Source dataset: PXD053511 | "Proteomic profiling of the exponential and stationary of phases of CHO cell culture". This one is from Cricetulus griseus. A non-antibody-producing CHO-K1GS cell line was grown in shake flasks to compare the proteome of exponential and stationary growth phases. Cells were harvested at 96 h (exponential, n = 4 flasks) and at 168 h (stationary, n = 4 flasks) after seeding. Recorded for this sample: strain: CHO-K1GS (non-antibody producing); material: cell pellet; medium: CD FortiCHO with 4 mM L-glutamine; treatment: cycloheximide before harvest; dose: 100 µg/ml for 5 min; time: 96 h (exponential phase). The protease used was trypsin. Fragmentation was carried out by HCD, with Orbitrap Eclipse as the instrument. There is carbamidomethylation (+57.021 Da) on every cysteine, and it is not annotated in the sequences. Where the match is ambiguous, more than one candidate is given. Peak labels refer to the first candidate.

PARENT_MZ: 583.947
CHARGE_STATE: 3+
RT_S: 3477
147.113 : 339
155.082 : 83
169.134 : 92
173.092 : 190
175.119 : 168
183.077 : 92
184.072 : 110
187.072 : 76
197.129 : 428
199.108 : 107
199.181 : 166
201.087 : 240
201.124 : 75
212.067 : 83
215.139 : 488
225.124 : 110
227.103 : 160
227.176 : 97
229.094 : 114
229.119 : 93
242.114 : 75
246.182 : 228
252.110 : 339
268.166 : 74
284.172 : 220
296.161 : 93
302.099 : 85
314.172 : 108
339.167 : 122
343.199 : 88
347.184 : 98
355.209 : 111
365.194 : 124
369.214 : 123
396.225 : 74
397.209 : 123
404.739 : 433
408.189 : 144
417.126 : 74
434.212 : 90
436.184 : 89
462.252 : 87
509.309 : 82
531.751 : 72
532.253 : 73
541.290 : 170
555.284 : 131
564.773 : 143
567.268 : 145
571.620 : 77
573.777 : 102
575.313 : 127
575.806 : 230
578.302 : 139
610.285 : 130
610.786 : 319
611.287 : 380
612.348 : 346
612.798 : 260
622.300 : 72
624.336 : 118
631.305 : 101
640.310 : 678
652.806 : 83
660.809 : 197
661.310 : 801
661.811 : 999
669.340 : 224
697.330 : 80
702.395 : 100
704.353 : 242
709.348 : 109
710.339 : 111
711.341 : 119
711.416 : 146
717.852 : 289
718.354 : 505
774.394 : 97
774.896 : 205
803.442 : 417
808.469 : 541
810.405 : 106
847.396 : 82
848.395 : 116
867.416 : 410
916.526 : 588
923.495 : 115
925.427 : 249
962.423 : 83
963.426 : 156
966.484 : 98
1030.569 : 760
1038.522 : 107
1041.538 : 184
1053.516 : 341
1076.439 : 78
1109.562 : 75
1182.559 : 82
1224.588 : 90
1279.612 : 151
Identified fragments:
y1 +K	147.113
y2 +H	284.172
y3 +A	355.209
y4 +W	541.290
y5 +Y	704.353
y6 +Y	867.416
y6²⁺	434.212
y7 +V	966.484
y8 +S	1053.516
y9 +E	1182.559
y10 +P	1279.612
y10²⁺	640.310
y11²⁺ +N	697.330
y10-H2O²⁺	631.305
b2-H2O	225.124
b3-H2O	339.167
a2	215.139
Possible peptides:
1. EINNPESVYYWAHK (0.99)
Chemical formula: C81H112N20O24; Share of listed intensity explained: 20%; Cleavages seen: 11 of 13; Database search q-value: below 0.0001; Source protein: Deoxyhypusine synthase (Dhps, G3HCV7); Protein's organism: Cricetulus griseus; Order taken from the database: E1-N3
Likely also present: QTALLDADDPVSQLHK [z=3] - y5 612.348, y6 711.416, y7 808.469, y8 923.495, y9 1038.522, y10 1109.562, y11 1224.588